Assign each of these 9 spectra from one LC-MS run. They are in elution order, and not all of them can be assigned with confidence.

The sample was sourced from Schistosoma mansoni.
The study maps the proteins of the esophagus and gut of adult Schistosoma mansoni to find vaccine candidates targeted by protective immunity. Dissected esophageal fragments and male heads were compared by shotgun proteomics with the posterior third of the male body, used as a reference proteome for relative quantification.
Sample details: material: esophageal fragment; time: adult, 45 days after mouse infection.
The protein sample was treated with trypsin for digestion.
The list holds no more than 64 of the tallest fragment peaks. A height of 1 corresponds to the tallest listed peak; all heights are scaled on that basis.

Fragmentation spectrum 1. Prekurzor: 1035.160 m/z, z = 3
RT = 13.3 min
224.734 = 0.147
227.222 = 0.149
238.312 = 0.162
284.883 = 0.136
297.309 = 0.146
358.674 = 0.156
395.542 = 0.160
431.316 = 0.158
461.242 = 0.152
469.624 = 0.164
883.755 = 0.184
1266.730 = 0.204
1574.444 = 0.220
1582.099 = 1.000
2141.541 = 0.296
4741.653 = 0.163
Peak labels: none made
Candidate sequences: none found

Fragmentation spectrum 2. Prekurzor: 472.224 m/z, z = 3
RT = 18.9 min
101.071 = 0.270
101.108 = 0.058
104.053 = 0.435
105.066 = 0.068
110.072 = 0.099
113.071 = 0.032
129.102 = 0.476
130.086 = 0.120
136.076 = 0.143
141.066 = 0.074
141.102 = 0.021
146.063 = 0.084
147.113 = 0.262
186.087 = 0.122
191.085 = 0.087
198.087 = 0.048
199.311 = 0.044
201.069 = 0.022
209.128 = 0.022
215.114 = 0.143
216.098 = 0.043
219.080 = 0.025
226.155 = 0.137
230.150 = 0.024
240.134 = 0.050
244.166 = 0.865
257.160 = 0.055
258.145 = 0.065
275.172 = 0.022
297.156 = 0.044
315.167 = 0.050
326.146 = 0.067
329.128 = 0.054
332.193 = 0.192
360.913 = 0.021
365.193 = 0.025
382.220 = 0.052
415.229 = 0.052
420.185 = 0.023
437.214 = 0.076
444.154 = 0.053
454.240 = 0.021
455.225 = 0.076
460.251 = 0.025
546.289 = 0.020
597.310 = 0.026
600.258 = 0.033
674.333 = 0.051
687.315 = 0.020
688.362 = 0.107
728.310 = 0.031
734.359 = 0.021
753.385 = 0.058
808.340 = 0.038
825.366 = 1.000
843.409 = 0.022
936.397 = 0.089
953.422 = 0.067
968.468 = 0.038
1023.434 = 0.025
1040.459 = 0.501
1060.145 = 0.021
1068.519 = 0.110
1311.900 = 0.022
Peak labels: y(1) (147.11), y(2) (244.17), y(6) (687.32), y(7) (843.41), y(9) (1068.52), b(2) (219.08), y(1)-H2O (129.10), y(1)-NH3 (130.09), y(2)-H2O (226.16), b(2)-H2O (201.07), b(3)-H2O (329.13), a(2) (191.09), internal PQR (382.22), internal PAC[Carbamidomethyl]D (444.15), imm Q (101.07), imm K (101.11), imm M (104.05)
Candidate sequences:
- MSQPQRPAC[Carbamidomethyl]DPK	probable, 95%
Backbone bonds with an ion: 6 of 11

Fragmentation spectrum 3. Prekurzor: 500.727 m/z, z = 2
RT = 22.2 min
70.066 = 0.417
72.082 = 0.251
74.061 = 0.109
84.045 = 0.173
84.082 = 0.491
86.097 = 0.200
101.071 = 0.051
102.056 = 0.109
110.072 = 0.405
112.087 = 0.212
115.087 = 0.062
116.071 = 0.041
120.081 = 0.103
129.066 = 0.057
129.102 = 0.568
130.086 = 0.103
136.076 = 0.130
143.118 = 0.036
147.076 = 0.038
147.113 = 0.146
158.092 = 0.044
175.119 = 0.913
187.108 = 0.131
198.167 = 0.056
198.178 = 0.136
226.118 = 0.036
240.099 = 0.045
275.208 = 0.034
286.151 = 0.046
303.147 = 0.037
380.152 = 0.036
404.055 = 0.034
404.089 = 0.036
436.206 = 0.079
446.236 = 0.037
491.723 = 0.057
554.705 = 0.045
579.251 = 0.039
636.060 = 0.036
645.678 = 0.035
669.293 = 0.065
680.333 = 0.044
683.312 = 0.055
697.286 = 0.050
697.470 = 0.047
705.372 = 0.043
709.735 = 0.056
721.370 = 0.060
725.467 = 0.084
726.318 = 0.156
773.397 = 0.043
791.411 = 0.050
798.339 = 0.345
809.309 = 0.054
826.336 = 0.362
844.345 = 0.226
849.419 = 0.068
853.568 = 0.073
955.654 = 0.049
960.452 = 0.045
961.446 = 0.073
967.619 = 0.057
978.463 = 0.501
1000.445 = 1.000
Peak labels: y(1) (175.12), y(5) (697.29), y(6) (844.35), b(6) (826.34), y(1)-NH3 (158.09), b(6)-NH3 (809.31), a(6) (798.34), precursor-H2O(2+) (491.72), precursor (1000.45), imm Q-NH3 (84.05), imm Q (101.07), imm R-NH3 (112.09), imm F (120.08)
Candidate sequences:
- RFQM[Oxidation]C[Carbamidomethyl]SR	uncertain, 40%

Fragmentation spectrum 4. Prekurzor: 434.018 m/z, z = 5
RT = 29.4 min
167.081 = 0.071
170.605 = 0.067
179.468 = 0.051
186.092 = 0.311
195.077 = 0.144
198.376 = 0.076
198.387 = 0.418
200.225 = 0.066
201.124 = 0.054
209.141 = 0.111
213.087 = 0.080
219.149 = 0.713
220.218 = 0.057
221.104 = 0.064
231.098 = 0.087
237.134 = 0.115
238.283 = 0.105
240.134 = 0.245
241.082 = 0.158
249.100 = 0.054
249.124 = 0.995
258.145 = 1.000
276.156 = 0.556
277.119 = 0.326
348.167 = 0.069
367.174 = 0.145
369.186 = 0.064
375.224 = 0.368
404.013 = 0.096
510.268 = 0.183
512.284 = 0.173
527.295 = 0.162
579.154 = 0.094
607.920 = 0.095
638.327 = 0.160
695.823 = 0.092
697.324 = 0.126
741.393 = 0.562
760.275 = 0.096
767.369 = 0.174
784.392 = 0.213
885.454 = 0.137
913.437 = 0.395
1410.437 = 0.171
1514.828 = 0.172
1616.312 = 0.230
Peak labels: none made
Candidate sequences: no peptide assigned

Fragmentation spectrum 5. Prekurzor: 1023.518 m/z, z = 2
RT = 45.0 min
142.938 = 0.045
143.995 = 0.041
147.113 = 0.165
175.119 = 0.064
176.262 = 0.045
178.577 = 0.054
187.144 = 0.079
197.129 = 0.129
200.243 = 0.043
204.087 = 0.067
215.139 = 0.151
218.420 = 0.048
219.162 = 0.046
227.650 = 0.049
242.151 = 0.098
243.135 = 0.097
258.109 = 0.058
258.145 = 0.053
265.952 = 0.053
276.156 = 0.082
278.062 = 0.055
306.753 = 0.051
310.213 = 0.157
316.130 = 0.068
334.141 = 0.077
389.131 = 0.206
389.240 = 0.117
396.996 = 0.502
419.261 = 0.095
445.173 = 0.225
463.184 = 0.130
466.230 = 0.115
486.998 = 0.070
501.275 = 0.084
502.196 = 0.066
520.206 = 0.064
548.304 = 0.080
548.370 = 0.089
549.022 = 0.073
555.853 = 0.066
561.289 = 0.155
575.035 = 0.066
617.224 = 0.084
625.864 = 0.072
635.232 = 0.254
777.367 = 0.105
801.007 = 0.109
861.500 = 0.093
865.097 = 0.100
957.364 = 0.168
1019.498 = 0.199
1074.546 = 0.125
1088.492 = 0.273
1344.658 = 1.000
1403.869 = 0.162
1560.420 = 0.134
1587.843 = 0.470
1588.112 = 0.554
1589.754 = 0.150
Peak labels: none made
Candidate sequences: no peptide assigned

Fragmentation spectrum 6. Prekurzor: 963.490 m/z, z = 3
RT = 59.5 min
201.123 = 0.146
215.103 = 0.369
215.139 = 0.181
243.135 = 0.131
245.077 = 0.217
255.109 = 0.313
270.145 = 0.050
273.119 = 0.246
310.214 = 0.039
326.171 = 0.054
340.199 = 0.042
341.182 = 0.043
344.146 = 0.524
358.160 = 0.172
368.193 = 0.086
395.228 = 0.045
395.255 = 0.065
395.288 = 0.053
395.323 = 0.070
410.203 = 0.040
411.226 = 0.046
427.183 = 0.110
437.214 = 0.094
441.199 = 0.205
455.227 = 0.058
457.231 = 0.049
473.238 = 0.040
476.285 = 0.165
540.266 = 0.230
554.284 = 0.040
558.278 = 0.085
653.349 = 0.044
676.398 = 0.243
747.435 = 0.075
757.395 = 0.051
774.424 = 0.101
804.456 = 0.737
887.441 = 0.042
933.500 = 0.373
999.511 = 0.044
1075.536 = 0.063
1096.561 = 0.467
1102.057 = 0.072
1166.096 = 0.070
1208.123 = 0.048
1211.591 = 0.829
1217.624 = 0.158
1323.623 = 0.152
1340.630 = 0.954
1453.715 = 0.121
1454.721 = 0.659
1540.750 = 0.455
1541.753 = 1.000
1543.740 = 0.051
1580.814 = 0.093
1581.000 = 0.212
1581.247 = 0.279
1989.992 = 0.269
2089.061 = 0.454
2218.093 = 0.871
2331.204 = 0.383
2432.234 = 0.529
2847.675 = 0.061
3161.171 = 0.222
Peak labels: none made
Candidate sequences: none found
Some peaks fit a peptide that may have been co-isolated: ANSLSLEDYEGASLSTLR, 2+, precursor 963.48. Ions: b(3) (273.12), b(5) (473.24), y(4) (476.29), y(6) (676.40), y(7) (747.44), y(8) (804.46), y(9) (933.50), y(10) (1096.56), y(11) (1211.59), y(12) (1340.63), y(13) (1453.72), y(14) (1540.75)

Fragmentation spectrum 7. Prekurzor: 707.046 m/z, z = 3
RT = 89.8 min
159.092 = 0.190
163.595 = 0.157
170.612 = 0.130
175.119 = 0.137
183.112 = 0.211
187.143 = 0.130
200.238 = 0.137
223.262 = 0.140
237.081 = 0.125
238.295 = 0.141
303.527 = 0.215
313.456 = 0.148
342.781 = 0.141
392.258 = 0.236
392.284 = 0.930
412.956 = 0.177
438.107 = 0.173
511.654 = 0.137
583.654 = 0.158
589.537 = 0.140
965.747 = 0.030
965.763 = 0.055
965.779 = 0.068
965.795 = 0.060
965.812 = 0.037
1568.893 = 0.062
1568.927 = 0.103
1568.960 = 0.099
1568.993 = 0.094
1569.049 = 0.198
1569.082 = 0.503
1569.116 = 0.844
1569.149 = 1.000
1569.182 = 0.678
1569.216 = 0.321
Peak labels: none made
Candidate sequences: unassigned

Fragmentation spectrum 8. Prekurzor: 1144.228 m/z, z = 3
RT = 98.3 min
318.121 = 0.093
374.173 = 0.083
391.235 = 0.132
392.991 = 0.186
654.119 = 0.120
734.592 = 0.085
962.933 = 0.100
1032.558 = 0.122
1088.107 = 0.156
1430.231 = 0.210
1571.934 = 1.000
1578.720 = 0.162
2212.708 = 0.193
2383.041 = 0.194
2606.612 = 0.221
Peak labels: none made
Candidate sequences: unidentified

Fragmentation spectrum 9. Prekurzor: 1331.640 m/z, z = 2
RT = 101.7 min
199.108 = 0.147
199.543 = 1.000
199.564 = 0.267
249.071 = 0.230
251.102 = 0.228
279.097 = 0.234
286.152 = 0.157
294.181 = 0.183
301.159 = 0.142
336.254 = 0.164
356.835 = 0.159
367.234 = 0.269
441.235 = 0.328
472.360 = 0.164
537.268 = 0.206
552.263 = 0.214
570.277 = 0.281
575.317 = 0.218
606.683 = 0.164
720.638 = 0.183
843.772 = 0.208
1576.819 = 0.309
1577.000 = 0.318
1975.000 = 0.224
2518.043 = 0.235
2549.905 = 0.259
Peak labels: none made
Candidate sequences: no reliable match